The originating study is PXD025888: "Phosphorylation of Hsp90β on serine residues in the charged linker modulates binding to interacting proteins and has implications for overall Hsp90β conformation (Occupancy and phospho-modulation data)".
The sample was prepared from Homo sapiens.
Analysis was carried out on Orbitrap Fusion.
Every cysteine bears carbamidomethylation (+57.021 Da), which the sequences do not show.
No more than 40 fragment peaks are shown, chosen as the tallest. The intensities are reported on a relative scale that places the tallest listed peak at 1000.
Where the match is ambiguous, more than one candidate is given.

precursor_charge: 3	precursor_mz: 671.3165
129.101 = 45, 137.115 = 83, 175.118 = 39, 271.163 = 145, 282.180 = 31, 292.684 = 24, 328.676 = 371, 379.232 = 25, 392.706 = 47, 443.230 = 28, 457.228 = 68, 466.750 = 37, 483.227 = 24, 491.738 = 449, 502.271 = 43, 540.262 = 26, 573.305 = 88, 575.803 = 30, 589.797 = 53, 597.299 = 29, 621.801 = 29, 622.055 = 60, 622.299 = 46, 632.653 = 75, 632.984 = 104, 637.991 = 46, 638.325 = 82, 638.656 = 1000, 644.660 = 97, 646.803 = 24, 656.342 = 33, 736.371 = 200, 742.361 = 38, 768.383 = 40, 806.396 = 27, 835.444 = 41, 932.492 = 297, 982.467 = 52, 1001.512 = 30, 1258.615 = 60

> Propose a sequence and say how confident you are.
1. RRLDDQES[Phospho]PVYAAQQR (prob. 99%)

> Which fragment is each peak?
mz,ion
175.118,y(1)
502.271,y(4)
573.305,y(5)
736.371,y(6)
835.444,y(7)
932.492,y(8)
466.750,y(8)++
271.163,b(4)++
656.342,b(5)
328.676,b(5)++
392.706,b(6)++
457.228,b(7)++
1001.512,y(9)-H3PO4
1258.615,y(11)-H3PO4
982.467,b(8)-H3PO4
491.738,b(8)-H3PO4++
540.262,b(9)-H3PO4++
589.797,b(10)-H3PO4++
742.361,b(13)-H3PO4++
806.396,b(14)-H3PO4++
638.656,prec-H3PO4+++

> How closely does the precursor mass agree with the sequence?
Computed m/z 671.3164, giving +0.2 ppm error.